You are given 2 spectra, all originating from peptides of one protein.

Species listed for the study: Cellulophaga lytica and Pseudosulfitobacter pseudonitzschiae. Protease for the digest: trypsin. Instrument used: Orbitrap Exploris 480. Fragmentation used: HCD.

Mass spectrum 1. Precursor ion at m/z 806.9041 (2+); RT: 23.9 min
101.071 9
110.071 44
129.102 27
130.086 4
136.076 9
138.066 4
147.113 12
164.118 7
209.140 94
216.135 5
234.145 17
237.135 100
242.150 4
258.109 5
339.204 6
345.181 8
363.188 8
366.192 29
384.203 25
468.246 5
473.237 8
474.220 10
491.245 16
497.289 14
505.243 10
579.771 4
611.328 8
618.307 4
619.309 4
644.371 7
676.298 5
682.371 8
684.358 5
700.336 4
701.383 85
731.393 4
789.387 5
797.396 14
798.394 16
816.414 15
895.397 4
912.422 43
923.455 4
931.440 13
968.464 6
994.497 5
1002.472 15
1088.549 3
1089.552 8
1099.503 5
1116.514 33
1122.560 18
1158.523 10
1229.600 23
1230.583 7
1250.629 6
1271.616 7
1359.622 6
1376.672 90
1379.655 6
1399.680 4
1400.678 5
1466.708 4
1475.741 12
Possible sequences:
* HVFLNADDPIQESK (firm)
Fragment assignments:
147.11	y1
234.15	y2
363.19	y3
491.25	y4
701.38	y6
816.41	y7
931.44	y8
1002.47	y9
1116.51	y10
1229.60	y11
1376.67	y12
1475.74	y13
237.14	b2
384.20	b3
497.29	b4
611.33	b5
682.37	b6
797.40	b7
912.42	b8
505.24	b9 2+
1122.56	b10
1250.63	b11
1379.66	b12
1466.71	b13
129.10	y1-H2O
130.09	y1-NH3
216.14	y2-H2O
345.18	y3-H2O
473.24	y4-H2O
474.22	y4-NH3
684.36	y6-NH3
1099.50	y10-NH3
366.19	b3-H2O
895.40	b8-NH3
209.14	a2
798.39	precursor-NH3 2+
242.15	int. IQ
258.11	int. QE
339.20	int. PIQ
468.25	int. PIQE
101.07	imm. Q
110.07	imm. H

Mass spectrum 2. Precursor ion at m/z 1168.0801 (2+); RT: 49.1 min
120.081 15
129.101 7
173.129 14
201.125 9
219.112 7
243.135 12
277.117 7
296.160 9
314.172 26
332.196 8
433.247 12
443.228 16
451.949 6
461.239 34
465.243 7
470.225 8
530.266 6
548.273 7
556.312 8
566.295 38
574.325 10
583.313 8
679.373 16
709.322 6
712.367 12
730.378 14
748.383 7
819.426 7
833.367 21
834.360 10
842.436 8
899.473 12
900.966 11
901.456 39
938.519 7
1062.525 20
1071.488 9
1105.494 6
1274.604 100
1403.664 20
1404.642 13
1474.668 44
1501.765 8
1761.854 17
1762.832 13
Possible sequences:
* EIAFLSSLAEPDYGYITNFGK (firm)
Fragment assignments:
465.24	y4
566.30	y5
679.37	y6
842.44	y7
899.47	y8
1062.53	y9
1274.60	y11
1403.66	y12
1474.67	y13
1761.85	y16
243.14	b2
314.17	b3
461.24	b4
574.33	b5
748.38	b7
129.10	y1-H2O
548.27	y5-H2O
296.16	b3-H2O
443.23	b4-H2O
556.31	b5-H2O
730.38	b7-H2O
433.25	a4
219.11	int. AF
332.20	int. IAF
709.32	int. PDYGYI
120.08	imm. F

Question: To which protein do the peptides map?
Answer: UDP-N-acetylmuramoyl-tripeptide--D-alanyl-D-alanine ligase (murF, F0REB4, Cellulophaga lytica).

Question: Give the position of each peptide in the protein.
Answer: EIAFLSSLAEPDYGYITNFGK (156-176), HVFLNADDPIQESK (205-218).

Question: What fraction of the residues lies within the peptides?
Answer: Of the 425 residues in the protein, the peptides cover 35, or 8%.